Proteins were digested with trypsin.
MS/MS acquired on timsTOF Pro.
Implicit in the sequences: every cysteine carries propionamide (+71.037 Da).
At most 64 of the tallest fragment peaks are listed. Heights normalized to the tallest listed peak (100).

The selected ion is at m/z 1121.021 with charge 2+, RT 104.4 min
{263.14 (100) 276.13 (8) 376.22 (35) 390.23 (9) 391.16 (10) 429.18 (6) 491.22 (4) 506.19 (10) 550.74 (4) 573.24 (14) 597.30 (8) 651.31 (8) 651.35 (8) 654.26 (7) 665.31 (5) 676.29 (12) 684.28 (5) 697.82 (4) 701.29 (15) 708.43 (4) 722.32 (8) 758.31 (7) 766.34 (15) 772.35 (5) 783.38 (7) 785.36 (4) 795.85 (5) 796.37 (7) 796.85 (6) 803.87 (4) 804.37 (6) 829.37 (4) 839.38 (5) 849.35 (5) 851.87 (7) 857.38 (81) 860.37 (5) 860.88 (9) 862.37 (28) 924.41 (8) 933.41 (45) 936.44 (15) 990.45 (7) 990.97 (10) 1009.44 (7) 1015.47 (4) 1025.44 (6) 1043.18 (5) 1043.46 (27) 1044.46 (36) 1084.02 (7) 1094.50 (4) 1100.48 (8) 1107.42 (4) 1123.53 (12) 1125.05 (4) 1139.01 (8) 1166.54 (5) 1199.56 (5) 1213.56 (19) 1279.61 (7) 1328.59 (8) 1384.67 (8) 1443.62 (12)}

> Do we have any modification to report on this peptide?
No.

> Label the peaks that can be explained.
263.14: y2
276.13: internal FQ
376.22: y3
391.16: internal DFQ
429.18: b4
506.19: internal DDFQ
573.24: b6
651.35: y5
684.28: b7-NH3
701.29: b7
758.31: b8
839.38: b9-H2O
857.38: b9
1015.47: a10
1025.44: b10-H2O
1043.46: b10
1100.48: b11
1123.53: y9-H2O
1213.56: b12
1328.59: b13
1384.67: y11
1443.62: b14

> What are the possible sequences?
1. MEPAGSQGVWGLDDFQFLPF (confident, 99%)